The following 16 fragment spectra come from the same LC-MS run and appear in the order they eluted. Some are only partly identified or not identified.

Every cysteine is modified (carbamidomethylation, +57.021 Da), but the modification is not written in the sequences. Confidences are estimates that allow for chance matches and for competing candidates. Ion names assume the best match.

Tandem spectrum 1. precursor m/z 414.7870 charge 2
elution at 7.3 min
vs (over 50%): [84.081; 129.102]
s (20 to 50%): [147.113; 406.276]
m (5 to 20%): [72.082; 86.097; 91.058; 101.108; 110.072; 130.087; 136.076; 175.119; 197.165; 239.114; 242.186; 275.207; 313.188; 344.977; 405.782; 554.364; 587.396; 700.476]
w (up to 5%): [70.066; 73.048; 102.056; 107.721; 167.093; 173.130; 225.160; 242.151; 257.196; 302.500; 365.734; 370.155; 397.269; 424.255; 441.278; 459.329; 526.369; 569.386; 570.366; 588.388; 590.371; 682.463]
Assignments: 129.102 is y1-H2O; 84.081 is imm. K-NH3; 147.113 is y1; 406.276 is p-NH3++; 130.087 is y1-NH3; 86.097 is imm. L/I; 313.188 is int. IQA; 587.396 is y5; 101.108 is a1; 405.782 is p-H2O++; 242.186 is b2; 554.364 is b5; 275.207 is y2; 700.476 is y6; 570.366 is y5-NH3; 459.329 is y4; 424.255 is b4-NH3; 225.160 is b2-NH3; 257.196 is y2-H2O; 682.463 is b6; 526.369 is a5; 441.278 is b4
Best match: KIQALKK
Assignment confidence: 99%
Other possibilities: none

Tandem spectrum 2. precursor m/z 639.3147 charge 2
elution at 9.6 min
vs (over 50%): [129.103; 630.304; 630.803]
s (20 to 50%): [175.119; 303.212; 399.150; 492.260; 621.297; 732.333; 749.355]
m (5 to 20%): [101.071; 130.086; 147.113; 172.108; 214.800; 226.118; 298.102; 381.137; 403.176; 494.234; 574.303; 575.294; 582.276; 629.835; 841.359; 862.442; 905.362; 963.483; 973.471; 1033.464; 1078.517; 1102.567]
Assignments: 630.803 is p-NH3++; 630.304 is p-H2O++; 129.103 is y1-H2O; 621.297 is y5; 399.150 is b4-NH3; 492.260 is y4; 732.333 is y6-NH3; 749.355 is y6; 147.113 is y1; 1078.517 is y9; 172.108 is a2; 862.442 is y7; 963.483 is y8; 101.071 is a1; 130.086 is y1-NH3; 298.102 is b3-NH3
Best match: QADTLQEGCKK
Assignment confidence: 99%
Other possibilities: none

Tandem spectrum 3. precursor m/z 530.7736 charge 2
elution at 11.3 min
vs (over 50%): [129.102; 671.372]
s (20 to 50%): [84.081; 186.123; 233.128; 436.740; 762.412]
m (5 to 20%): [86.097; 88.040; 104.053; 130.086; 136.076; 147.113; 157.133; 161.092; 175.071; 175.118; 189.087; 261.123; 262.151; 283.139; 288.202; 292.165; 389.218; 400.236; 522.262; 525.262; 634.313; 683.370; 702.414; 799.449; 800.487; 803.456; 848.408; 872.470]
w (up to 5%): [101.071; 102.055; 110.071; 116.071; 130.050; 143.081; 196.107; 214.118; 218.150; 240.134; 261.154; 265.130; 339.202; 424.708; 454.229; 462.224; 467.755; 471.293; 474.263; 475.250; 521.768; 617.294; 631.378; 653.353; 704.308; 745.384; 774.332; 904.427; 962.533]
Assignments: 262.151 is y2; 522.262 is p-NH3++; 175.118 is y1; 86.097 is imm. L/I; 102.055 is imm. E; 774.332 is y7-NH3; 521.768 is p-H2O++; 904.427 is y8; 462.224 is y4
Best match: RLEAEAESR
Assignment confidence: 90%
Other possibilities: none
Looks chimeric with: PYKPVEQAK (2+, m/z 530.30): 147.113 is y1; 218.150 is y2; 261.123 is b2; 389.218 is b3; 475.250 is y4; 671.372 is y6; 962.533 is y8

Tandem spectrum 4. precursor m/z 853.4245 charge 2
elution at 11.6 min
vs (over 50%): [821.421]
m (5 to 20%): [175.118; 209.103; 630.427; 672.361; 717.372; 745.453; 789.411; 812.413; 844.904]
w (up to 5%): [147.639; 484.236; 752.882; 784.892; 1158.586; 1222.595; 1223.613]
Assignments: 821.421 is p-CH4SO++; 209.103 is b2; 175.118 is y1; 630.427 is y5; 745.453 is y6; 844.904 is p-NH3++; 1222.595 is y11; 784.892 is y14++; 484.236 is b4
Best match: HAM[Oxidation]KGM[Oxidation]GTDDKTLIR
Assignment confidence: 90%
Other possibilities: none

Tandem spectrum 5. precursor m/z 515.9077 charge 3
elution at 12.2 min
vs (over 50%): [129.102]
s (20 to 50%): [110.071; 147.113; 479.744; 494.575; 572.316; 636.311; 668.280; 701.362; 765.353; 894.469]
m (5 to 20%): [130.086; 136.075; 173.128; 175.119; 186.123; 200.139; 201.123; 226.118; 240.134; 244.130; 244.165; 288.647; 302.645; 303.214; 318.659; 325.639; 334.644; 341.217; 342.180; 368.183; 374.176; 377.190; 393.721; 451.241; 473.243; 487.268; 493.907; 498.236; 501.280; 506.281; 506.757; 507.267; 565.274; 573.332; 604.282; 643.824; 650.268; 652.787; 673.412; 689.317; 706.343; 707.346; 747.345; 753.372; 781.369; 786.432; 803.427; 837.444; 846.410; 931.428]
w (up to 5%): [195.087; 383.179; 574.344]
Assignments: 129.102 is y1-H2O; 636.311 is y5; 668.280 is b6; 765.353 is y6; 494.575 is p-CH4SO+++; 147.113 is y1; 572.316 is y5-CH4SO; 781.369 is b7; 136.075 is imm. Y; 318.659 is y5++; 303.214 is y2; 325.639 is b6-H2O++; 334.644 is b6++; 650.268 is b6-H2O; 501.280 is y4-CH4SO; 377.190 is b3; 130.086 is y1-NH3; 604.282 is b6-CH4SO; 753.372 is a7; 747.345 is y6-H2O; 565.274 is y4; 846.410 is b8-CH4SO; 374.176 is y6-H2O++; 383.179 is y6++
Best match: YRGM[Oxidation]GSIEAM[Oxidation]DRK
Assignment confidence: 99%
Other possibilities: none

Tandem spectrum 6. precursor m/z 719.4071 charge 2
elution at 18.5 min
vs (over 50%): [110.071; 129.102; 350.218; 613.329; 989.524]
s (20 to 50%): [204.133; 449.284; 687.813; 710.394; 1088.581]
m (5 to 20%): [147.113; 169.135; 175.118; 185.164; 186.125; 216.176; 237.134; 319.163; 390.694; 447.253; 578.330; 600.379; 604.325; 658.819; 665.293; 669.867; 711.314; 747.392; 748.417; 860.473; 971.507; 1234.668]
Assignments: 613.329 is y11++; 350.218 is b3; 110.071 is imm. H; 129.102 is y1-H2O; 989.524 is y9; 1088.581 is y10; 710.394 is p-H2O++; 449.284 is b4; 204.133 is y2; 747.392 is y7; 860.473 is y8; 578.330 is b5; 604.325 is y11-H2O++; 237.134 is int. HV; 447.253 is y4; 319.163 is y3; 971.507 is y9-H2O; 669.867 is y12++; 147.113 is y1; 1234.668 is b11; 185.164 is a2; 748.417 is b7
Best match: VLHVELGKDKDGK
Assignment confidence: 99%
Other possibilities: none

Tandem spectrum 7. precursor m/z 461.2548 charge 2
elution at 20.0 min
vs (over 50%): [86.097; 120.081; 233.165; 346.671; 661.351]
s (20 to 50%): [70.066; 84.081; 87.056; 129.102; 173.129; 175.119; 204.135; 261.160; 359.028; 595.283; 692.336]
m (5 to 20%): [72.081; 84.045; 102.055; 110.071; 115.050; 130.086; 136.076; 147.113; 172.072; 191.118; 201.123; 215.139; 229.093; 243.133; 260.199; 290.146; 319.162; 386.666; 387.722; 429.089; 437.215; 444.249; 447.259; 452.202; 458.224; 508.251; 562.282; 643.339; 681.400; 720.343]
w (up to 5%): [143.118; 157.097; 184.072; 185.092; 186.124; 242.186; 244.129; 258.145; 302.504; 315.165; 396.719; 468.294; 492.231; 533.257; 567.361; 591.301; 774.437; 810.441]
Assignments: 233.165 is a2; 86.097 is imm. L/I; 120.081 is imm. F; 661.351 is y6; 129.102 is y1-H2O; 261.160 is b2; 84.081 is imm. K-NH3; 204.135 is y2; 72.081 is imm. V; 147.113 is y1; 562.282 is y5; 319.162 is y3; 447.259 is y4; 643.339 is y6-H2O; 458.224 is int. VDKD; 130.086 is y1-NH3; 387.722 is y7++; 186.124 is y2-H2O; 244.129 is int. DK; 774.437 is y7
Best match: FIVDKDGK
Assignment confidence: 99%
Other possibilities: none

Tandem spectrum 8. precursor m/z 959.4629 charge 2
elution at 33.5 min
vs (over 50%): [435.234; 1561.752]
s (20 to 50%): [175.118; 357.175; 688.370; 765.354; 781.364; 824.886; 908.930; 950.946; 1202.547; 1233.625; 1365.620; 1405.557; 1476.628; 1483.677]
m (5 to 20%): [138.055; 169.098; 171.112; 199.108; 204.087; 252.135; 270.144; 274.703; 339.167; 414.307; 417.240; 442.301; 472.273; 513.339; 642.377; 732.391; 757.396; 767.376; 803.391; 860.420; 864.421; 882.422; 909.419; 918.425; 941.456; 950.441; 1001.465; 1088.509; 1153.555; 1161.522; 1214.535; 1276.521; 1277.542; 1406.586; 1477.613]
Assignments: 435.234 is y3; 1561.752 is y13; 781.364 is y13++; 175.118 is y1; 1365.620 is y11; 950.946 is p-NH3++; 765.354 is y6; 1483.677 is b14; 908.930 is y16++; 824.886 is y14++; 357.175 is b4; 1202.547 is y10; 1088.509 is y9; 339.167 is b4-H2O; 199.108 is b2; 1001.465 is y8; 950.441 is p-H2O++; 270.144 is b3; 864.421 is y7; 169.098 is int. PA; 860.420 is y15++; 1153.555 is b11; 171.112 is a2; 252.135 is b3-H2O
Best match: TPASPVYNSHVSQDPYR
Assignment confidence: 99%
Other possibilities: none

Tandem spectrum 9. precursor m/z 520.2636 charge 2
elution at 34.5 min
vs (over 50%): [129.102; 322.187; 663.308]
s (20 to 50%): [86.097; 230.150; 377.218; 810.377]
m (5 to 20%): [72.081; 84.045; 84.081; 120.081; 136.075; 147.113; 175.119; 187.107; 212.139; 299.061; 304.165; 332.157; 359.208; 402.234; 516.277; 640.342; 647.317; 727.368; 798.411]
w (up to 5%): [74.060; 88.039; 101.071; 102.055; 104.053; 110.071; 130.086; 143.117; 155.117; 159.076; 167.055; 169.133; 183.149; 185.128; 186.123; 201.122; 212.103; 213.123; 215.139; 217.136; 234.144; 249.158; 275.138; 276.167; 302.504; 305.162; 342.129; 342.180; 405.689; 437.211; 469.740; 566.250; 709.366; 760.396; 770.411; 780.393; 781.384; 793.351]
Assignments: 663.308 is y5; 322.187 is y2; 810.377 is y6; 230.150 is b2; 377.218 is b3; 84.081 is imm. K-NH3; 212.139 is b2-H2O; 120.081 is imm. F; 359.208 is b3-H2O; 175.119 is y1; 84.045 is imm. E-H2O; 332.157 is y5++; 405.689 is y6++; 437.211 is y3; 276.167 is int. KF; 102.055 is imm. E; 566.250 is y4; 74.060 is a1; 213.123 is b2-NH3; 342.129 is int. PED; 305.162 is y2-NH3; 88.039 is imm. D; 793.351 is y6-NH3; 469.740 is y7++
Best match: TKFPEDFR
Assignment confidence: 99%
Other possibilities: none

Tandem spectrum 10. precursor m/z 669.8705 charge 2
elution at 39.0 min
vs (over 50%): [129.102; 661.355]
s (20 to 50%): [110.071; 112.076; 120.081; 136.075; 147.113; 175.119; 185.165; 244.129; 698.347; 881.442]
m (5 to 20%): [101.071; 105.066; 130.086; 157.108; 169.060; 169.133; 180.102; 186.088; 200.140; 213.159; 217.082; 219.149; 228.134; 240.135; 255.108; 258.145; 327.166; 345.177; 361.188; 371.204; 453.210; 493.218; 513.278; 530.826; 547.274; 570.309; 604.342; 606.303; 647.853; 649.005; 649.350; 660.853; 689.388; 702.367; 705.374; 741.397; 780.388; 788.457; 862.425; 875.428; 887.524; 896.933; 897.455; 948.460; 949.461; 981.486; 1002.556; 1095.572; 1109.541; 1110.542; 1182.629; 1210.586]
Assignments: 661.355 is p-NH3++; 136.075 is imm. Y; 175.119 is y1; 120.081 is imm. F; 606.303 is y5-H2O; 660.853 is p-H2O++; 705.374 is y6-H2O; 1182.629 is y10; 101.071 is imm. Q; 157.108 is y1-H2O; 361.188 is int. FVN
Best match: RFVNVVQTYGR
Assignment confidence: 60%
Other possibilities: anything else (prob. 40%)
Looks chimeric with: KTQFEVLTGCR (2+, m/z 669.84): 493.218 is y4; 981.486 is y8; 1109.541 is y9; 1210.586 is y10

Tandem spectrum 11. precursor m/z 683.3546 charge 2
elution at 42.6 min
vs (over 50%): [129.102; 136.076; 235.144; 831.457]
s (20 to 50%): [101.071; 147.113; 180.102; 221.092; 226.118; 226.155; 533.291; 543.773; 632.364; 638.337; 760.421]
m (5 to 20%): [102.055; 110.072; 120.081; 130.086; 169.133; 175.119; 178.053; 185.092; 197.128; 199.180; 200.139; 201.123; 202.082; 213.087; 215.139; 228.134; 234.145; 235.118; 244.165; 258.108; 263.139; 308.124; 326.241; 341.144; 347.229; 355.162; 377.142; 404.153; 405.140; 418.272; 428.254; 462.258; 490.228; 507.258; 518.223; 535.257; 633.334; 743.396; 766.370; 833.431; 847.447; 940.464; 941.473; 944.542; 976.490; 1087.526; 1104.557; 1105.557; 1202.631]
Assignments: 129.102 is y1-H2O; 136.076 is imm. Y; 831.457 is y8; 760.421 is y7; 147.113 is y1; 101.071 is imm. Q; 221.092 is b2; 533.291 is y5; 632.364 is y6; 130.086 is y1-NH3; 347.229 is y3; 944.542 is y9; 743.396 is y7-NH3; 535.257 is b5; 507.258 is a5; 518.223 is b5-NH3; 405.140 is b4-NH3; 404.153 is b4-H2O; 308.124 is b3; 1202.631 is y12
Best match: YGSNLAQVDATVK
Assignment confidence: 99%
Other possibilities: none

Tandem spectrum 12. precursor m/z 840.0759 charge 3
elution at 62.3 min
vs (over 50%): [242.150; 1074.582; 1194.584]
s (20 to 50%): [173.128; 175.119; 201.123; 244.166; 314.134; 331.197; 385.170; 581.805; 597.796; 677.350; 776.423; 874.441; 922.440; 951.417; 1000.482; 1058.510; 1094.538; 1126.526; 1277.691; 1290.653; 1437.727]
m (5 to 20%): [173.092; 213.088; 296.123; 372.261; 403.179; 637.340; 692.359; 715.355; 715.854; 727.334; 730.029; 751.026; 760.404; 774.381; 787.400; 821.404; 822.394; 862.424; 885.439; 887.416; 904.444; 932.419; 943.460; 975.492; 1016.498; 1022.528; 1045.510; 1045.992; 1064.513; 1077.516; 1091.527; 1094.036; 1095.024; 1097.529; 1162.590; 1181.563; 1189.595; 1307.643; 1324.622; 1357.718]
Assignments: 1194.584 is y10; 244.166 is y2; 314.134 is b3-H2O; 597.796 is y10++; 1058.510 is y18++; 1094.538 is y19++ M+1; 385.170 is b4-H2O; 1290.653 is y11-NH3; 1000.482 is y8; 213.088 is b2-H2O; 1097.529 is y9; 1307.643 is y11; 1094.036 is y19++; 885.439 is y7; 403.179 is b4; 1064.513 is b19-H2O++; 943.460 is y16++; 1324.622 is b12
Best match: [Acetyl]-TSTATESSEFKLPPDHEFVEPK
Assignment confidence: 90%
Other possibilities: none

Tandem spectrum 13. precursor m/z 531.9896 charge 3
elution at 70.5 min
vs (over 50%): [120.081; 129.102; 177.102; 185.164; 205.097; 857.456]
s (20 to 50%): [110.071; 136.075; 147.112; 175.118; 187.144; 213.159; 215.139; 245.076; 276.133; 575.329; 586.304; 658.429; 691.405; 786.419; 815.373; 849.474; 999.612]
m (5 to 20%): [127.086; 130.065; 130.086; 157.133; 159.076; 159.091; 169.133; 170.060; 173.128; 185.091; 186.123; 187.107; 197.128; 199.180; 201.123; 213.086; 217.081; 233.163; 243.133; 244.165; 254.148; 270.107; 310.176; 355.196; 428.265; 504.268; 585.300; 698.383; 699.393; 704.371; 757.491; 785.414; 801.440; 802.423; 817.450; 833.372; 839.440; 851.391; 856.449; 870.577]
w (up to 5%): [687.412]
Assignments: 185.164 is a2; 129.102 is y1-H2O; 691.405 is y13++; 147.112 is y1; 213.159 is b2; 999.612 is y9; 658.429 is y6; 130.086 is y1-NH3; 757.491 is y7; 870.577 is y8
Best match: IVGPDIEIVAAQLKK
Assignment confidence: 90%
Other possibilities: none
Looks chimeric with: GFASIFQYK (2+, m/z 530.78): 205.097 is b2; 276.133 is b3; 310.176 is y2; 585.300 is y4; 698.383 is y5; 785.414 is y6; 856.449 is y7

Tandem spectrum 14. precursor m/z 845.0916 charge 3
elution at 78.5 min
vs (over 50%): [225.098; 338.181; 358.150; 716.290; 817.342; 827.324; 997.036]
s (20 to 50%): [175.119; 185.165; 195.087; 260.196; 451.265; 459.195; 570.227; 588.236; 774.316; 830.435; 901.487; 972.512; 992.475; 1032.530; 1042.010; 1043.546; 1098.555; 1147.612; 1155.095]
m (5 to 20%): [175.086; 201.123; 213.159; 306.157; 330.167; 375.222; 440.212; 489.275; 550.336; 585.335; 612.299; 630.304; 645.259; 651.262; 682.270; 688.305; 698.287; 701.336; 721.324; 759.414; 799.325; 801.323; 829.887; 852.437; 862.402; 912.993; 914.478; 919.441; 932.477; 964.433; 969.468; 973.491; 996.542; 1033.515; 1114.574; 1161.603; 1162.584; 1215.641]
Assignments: 225.098 is b2; 338.181 is b3; 1098.555 is y19++; 992.475 is y17++; 1155.095 is y20++; 260.196 is y2; 451.265 is b4; 1042.010 is y18++; 550.336 is b5; 862.402 is y15++; 852.437 is y7; 375.222 is y3
Best match: SHLLVFLSQEAGHFDKYADDLK
Assignment confidence: 90%
Other possibilities: none

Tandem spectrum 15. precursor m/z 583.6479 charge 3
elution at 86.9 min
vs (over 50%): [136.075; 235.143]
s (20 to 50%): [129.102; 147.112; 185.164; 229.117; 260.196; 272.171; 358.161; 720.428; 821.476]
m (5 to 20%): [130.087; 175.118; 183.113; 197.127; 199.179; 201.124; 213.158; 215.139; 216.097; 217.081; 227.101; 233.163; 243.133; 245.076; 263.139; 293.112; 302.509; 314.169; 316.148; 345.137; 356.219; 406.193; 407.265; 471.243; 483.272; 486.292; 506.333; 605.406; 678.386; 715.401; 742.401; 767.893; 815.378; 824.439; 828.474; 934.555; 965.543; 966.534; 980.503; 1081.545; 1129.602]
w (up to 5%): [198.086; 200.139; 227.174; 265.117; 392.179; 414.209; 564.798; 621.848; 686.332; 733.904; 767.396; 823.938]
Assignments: 821.476 is y7; 129.102 is y1-H2O; 147.112 is y1; 260.196 is y2; 358.161 is b3; 229.117 is b2; 720.428 is y6; 407.265 is y3; 605.406 is y5; 506.333 is y4; 201.124 is a2; 815.378 is b7; 130.087 is y1-NH3; 934.555 is y8; 316.148 is int. TDV; 471.243 is b4; 314.169 is int. DVV; 345.137 is int. SQE; 686.332 is b6
Best match: LDELSQELTDVVFLK
Assignment confidence: 99%
Other possibilities: none
Looks chimeric with: VYEILYHLTQPEIK (3+, m/z 582.65): 263.139 is b2; 392.179 is b3; 486.292 is y4; 715.401 is y6; 965.543 is y8

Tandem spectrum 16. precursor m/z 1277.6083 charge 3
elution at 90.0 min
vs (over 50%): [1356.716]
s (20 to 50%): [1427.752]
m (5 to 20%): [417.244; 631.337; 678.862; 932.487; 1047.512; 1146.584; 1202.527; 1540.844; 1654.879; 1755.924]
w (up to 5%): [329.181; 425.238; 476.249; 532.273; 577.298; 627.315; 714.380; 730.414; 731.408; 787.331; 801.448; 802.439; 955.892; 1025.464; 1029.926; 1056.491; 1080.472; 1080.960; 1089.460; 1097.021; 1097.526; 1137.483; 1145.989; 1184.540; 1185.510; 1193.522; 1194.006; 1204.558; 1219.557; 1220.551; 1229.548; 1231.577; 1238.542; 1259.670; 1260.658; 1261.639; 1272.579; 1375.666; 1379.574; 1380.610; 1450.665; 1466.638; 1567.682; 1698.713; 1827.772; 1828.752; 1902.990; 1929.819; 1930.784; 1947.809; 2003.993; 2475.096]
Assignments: 1356.716 is y12; 1427.752 is y13; 1146.584 is y10; 1047.512 is y9; 932.487 is y8; 1202.527 is b21++; 1540.844 is y14; 1654.879 is y15; 1755.924 is y16; 417.244 is y3; 678.862 is y12++; 631.337 is y5; 532.273 is y4; 730.414 is y6; 801.448 is y7; 329.181 is b3; 1259.670 is y11; 1220.551 is b11 M+1; 1827.772 is b16; 1219.557 is b11; 1229.548 is b22-NH3++; 1379.574 is b12; 2475.096 is b22; 1137.483 is b20-NH3++; 425.238 is int. PIVD; 1567.682 is b14; 1194.006 is b21-NH3++; 1466.638 is b13; 1698.713 is b15; 1902.990 is y17; 1056.491 is b10; 1193.522 is b21-H2O++; 627.315 is int. PIVDMA; 955.892 is b17-H2O++; 1145.989 is b20++; 714.380 is y13++; 1029.926 is b18-NH3++; 476.249 is int. FTNL
Best match: LNTKPDENGSYCSTMETFTNLAPIVDMAVVDLER
Assignment confidence: 99%
Other possibilities: none

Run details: Sample: Nasonia vitripennis. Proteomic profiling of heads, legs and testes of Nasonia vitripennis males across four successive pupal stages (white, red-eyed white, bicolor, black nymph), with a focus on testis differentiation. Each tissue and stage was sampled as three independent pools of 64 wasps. For digestion, trypsin was used. Data were collected on Q Exactive HF.